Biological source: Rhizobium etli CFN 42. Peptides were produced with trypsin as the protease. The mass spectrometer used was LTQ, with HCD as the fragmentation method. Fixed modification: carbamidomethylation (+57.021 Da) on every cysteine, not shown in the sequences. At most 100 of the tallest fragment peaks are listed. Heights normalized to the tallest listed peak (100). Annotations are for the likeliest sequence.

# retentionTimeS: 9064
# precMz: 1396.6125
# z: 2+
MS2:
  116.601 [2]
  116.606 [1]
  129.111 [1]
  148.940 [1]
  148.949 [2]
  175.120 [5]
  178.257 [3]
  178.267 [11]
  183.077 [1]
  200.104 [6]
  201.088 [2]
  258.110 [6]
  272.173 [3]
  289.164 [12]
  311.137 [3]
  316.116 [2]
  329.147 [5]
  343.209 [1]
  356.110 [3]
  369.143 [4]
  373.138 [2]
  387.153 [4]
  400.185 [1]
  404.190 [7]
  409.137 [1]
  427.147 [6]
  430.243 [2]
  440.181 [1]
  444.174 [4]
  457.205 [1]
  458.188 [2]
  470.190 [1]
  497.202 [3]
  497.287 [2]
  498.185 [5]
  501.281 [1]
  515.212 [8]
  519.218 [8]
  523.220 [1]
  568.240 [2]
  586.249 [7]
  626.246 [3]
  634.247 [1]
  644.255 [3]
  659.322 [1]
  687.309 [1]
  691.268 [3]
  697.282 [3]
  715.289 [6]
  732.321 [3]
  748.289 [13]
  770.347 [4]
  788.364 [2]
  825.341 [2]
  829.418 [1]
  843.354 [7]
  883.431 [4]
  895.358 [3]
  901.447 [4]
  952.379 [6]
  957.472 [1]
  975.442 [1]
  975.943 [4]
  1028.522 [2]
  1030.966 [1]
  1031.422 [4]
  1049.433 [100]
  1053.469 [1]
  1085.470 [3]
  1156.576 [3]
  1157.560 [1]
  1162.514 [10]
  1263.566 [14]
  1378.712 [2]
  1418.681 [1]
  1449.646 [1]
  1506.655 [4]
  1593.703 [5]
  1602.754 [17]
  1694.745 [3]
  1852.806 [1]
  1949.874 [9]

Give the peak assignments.
175.12 -> y1, 289.16 -> y2, 404.19 -> y3, 519.22 -> y4, 634.25 -> y5, 691.27 -> y6, 748.29 -> y7, 895.36 -> y8, 952.38 -> y9, 1049.43 -> y10, 1162.51 -> y11, 1263.57 -> y12, 1449.65 -> y13, 1506.66 -> y14, 1593.70 -> y15, 1694.75 -> y16, 1852.81 -> y18, 1949.87 -> y19, 975.44 -> y19²⁺, 200.10 -> b2, 329.15 -> b3, 444.17 -> b4, 515.21 -> b5, 586.25 -> b6, 715.29 -> b7, 843.35 -> b8, 1031.42 -> y10-H2O, 183.08 -> b2-NH3, 311.14 -> b3-H2O, 427.15 -> b4-NH3, 497.20 -> b5-H2O, 498.19 -> b5-NH3, 568.24 -> b6-H2O, 697.28 -> b7-H2O, 825.34 -> b8-H2O, 201.09 -> AE internal, 258.11 -> QE internal, 316.12 -> EDA internal, 373.14 -> QED internal, 387.15 -> EDAA internal, 400.19 -> AAEQ internal

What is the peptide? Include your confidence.
1. AQEDAAEQPGTTSGWTLPGFGGDDDNR 99%

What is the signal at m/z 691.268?
mz=691.268; ion=y6; description=the last 6 residues (GDDDNR), charge 1+

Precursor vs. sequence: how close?
Against the calculated m/z of 1396.6052, the error is +5.3 ppm.

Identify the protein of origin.
ATP-binding protein (RHE_CH01181, Q2KB00), residues 445 to 471.